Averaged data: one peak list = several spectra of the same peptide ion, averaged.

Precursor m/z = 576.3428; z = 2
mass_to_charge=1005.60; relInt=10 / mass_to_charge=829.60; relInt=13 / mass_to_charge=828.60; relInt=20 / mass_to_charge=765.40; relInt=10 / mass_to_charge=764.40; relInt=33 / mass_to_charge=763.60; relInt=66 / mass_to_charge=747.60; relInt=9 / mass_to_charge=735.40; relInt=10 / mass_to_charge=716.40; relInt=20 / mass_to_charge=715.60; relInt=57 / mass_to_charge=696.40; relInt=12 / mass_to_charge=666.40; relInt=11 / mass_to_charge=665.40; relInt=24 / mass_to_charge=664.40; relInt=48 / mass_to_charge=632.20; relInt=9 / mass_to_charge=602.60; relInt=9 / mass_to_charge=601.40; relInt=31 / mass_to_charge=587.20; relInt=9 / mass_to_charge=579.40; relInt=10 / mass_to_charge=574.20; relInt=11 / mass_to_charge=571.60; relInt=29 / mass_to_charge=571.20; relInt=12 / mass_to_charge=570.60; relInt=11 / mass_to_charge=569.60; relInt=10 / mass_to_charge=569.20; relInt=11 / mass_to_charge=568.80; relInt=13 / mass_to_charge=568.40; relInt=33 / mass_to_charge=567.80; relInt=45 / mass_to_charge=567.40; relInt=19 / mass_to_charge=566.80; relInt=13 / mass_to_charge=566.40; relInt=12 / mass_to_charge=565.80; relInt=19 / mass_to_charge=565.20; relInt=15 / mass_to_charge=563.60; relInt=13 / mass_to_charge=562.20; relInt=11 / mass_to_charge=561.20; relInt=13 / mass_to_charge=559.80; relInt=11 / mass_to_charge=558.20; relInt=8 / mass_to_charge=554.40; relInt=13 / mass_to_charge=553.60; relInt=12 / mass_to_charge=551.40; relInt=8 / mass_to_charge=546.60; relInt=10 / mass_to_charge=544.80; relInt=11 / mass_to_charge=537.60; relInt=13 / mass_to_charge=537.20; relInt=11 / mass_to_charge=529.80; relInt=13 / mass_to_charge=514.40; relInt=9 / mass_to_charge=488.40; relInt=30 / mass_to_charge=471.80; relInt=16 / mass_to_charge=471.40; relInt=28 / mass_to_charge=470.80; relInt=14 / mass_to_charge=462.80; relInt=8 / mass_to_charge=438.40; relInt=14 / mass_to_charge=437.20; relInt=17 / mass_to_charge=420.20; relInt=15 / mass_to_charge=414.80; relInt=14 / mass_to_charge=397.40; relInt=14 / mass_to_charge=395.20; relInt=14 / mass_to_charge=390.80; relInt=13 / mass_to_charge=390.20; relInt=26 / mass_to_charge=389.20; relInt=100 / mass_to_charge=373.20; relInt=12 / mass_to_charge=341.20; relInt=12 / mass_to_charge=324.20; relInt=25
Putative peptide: Q[Gln->pyro-Glu]VILNLVNQK (99%)
Chemical formula: C52H90N14O15
Theoretical neutral mass: 1150.6710 Da
Explained intensity: 50%
Peak annotations:
mass_to_charge=1005.60; relInt=10; assignment=b9 / mass_to_charge=829.60; relInt=13; assignment=y7 iso1 / mass_to_charge=828.60; relInt=20; assignment=y7 / mass_to_charge=765.40; relInt=10; assignment=? / mass_to_charge=764.40; relInt=33; assignment=b7 iso1 / mass_to_charge=763.60; relInt=66; assignment=b7 / mass_to_charge=747.60; relInt=9; assignment=? / mass_to_charge=735.40; relInt=10; assignment=? / mass_to_charge=716.40; relInt=20; assignment=y6 iso1 / mass_to_charge=715.60; relInt=57; assignment=y6 / mass_to_charge=696.40; relInt=12; assignment=? / mass_to_charge=666.40; relInt=11; assignment=? / mass_to_charge=665.40; relInt=24; assignment=b6 iso1 / mass_to_charge=664.40; relInt=48; assignment=b6 / mass_to_charge=632.20; relInt=9; assignment=? / mass_to_charge=602.60; relInt=9; assignment=y5 iso1 / mass_to_charge=601.40; relInt=31; assignment=y5 / mass_to_charge=587.20; relInt=9; assignment=? / mass_to_charge=579.40; relInt=10; assignment=? / mass_to_charge=574.20; relInt=11; assignment=? / mass_to_charge=571.60; relInt=29; assignment=? / mass_to_charge=571.20; relInt=12; assignment=? / mass_to_charge=570.60; relInt=11; assignment=? / mass_to_charge=569.60; relInt=10; assignment=? / mass_to_charge=569.20; relInt=11; assignment=? / mass_to_charge=568.80; relInt=13; assignment=? / mass_to_charge=568.40; relInt=33; assignment=? / mass_to_charge=567.80; relInt=45; assignment=precursor-H2O++ / mass_to_charge=567.40; relInt=19; assignment=? / mass_to_charge=566.80; relInt=13; assignment=? / mass_to_charge=566.40; relInt=12; assignment=? / mass_to_charge=565.80; relInt=19; assignment=? / mass_to_charge=565.20; relInt=15; assignment=? / mass_to_charge=563.60; relInt=13; assignment=? / mass_to_charge=562.20; relInt=11; assignment=? / mass_to_charge=561.20; relInt=13; assignment=? / mass_to_charge=559.80; relInt=11; assignment=? / mass_to_charge=558.20; relInt=8; assignment=? / mass_to_charge=554.40; relInt=13; assignment=? / mass_to_charge=553.60; relInt=12; assignment=? / mass_to_charge=551.40; relInt=8; assignment=b5 / mass_to_charge=546.60; relInt=10; assignment=? / mass_to_charge=544.80; relInt=11; assignment=? / mass_to_charge=537.60; relInt=13; assignment=? / mass_to_charge=537.20; relInt=11; assignment=? / mass_to_charge=529.80; relInt=13; assignment=? / mass_to_charge=514.40; relInt=9; assignment=? / mass_to_charge=488.40; relInt=30; assignment=y4 / mass_to_charge=471.80; relInt=16; assignment=? / mass_to_charge=471.40; relInt=28; assignment=? / mass_to_charge=470.80; relInt=14; assignment=? / mass_to_charge=462.80; relInt=8; assignment=? / mass_to_charge=438.40; relInt=14; assignment=? / mass_to_charge=437.20; relInt=17; assignment=b4 / mass_to_charge=420.20; relInt=15; assignment=b4-NH3 / mass_to_charge=414.80; relInt=14; assignment=? / mass_to_charge=397.40; relInt=14; assignment=? / mass_to_charge=395.20; relInt=14; assignment=? / mass_to_charge=390.80; relInt=13; assignment=? / mass_to_charge=390.20; relInt=26; assignment=y3 iso1 / mass_to_charge=389.20; relInt=100; assignment=y3 / mass_to_charge=373.20; relInt=12; assignment=? / mass_to_charge=341.20; relInt=12; assignment=? / mass_to_charge=324.20; relInt=25; assignment=b3

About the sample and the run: Biological source: Danio rerio. Fragmentation mode: CID. Fragment m/z values are accurate only to about 0.5.